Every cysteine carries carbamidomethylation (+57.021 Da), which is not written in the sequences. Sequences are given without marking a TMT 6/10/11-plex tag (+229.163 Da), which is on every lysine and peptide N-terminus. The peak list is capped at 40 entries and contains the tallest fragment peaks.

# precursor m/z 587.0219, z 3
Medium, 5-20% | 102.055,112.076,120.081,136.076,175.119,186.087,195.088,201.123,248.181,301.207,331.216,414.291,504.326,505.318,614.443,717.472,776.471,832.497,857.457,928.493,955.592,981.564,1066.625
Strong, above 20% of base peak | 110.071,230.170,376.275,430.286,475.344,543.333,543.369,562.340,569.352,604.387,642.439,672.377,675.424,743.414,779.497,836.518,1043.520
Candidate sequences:
1) TVIVHGFTLGEK [confident, 99%]
Molecular formula: C76[13C]8H137N17[15N]2O21 | Calculated monoisotopic mass: 1758.0446 Da | Matched intensity: 62% | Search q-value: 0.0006 | Taxon: Homo sapiens | Observed mass: 1758.044 Da | Residues the ladder does not order: none
Fragment ions: 102.055 imm. E | 110.071 imm. H | 120.081 imm. F | 195.088 int HG | 230.170 whole tag | 331.216 b1 | 376.275 y1 | 430.286 b2 | 505.318 y2 | 543.369 b3 | 562.340 y3 | 614.443 a4 | 642.439 b4 | 675.424 y4 | 776.471 y5 | 779.497 b5 | 836.518 b6 | 1066.625 b8-H2O

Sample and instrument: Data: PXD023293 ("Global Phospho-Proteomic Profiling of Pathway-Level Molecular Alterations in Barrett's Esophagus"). In terms of species, the sample is from Homo sapiens. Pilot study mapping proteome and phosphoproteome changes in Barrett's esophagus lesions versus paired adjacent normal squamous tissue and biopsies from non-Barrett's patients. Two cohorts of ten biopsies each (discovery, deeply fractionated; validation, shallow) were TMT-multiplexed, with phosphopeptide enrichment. Recorded for this sample: material: esophageal biopsy; multiplexed: Barrett's esophagus, paired adjacent normal and non-Barrett's control biopsies. Protein cleavage by trypsin. The measurements were made on Q Exactive HF-X. The peak lists were processed by MaxQuant, which moves fragments of known charge to their 1+ m/z.